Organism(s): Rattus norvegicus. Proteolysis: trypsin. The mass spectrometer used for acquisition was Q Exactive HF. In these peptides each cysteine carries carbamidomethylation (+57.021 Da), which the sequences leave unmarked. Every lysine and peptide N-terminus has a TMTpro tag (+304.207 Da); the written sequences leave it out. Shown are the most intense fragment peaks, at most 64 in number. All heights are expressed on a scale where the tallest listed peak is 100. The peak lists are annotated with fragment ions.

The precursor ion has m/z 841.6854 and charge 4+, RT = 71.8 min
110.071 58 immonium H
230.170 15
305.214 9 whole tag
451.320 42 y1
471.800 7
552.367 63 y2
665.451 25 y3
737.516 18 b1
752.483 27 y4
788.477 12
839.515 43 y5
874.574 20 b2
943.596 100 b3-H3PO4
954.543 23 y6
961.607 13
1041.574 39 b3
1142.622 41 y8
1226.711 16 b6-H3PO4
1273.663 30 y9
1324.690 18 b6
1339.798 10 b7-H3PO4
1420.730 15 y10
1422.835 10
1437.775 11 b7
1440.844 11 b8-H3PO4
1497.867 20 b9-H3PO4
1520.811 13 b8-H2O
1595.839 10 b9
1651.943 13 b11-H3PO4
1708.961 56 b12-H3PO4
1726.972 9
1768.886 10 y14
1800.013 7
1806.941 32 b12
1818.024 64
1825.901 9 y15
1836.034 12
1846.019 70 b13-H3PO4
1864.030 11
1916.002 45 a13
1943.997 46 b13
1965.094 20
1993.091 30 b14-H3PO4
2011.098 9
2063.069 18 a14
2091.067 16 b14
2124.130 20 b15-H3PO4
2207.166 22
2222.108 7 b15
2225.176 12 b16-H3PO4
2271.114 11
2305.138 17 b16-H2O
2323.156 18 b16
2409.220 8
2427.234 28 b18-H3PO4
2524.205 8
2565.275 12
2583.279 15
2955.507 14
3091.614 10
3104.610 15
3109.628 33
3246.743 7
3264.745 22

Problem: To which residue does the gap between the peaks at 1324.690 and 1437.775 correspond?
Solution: That is a gap of 113.085, so it matches leucine or isoleucine (L/I) (residue mass 113.084).

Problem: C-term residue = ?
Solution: Lysine, i.e. K.

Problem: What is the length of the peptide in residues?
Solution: It contains 23 residues.

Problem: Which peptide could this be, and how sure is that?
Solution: KHS(ph)PGEITGPGGHFMTSDSSLTK, probability 99%

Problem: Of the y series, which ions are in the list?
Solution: y1, y2, y3, y4, y5, y6, y8, y9, y10, y14 and y15.

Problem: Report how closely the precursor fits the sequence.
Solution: Calculated m/z 841.6861 implies an error of -0.8 ppm.

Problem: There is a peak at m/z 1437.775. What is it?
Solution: The peak at m/z 1437.775 is the ion b7, which here means the first 7 residues (KHSPGEI), charge 1+.